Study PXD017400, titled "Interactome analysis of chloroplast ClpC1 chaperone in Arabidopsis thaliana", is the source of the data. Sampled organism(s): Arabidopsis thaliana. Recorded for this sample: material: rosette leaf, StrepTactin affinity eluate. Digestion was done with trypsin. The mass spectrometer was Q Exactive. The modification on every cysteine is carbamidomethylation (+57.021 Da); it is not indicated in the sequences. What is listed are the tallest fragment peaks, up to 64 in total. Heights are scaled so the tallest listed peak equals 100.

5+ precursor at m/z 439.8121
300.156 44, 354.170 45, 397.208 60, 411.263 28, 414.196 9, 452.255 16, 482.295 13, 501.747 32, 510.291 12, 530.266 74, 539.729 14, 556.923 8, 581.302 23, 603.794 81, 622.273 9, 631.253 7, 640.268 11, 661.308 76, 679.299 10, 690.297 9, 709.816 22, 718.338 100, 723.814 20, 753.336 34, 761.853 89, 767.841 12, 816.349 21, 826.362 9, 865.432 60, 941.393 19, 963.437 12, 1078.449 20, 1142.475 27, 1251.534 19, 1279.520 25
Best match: AIDPIYSNDFGHFHEAHPK, 0.99
Formula: C101H139N27O29
Matched intensity: 69%
Cleavages seen: 12 of 18
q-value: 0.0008
Observed mass: 2194.024 Da
Cleavage: one end was not made by the enzyme
Order taken from the database: A1-D3, F13-H14, A16-K19
Peak identities:
300.156  b3
397.208  b4
452.255  y4
482.295  a5
501.747  y8(2+)
510.291  b5
530.266  y9(2+)
581.302  y5
603.794  y10(2+)
661.308  y11(2+)
709.816  y12-NH3(2+)
718.338  y12(2+)
753.336  y13-NH3(2+)
761.853  y13(2+)
865.432  y7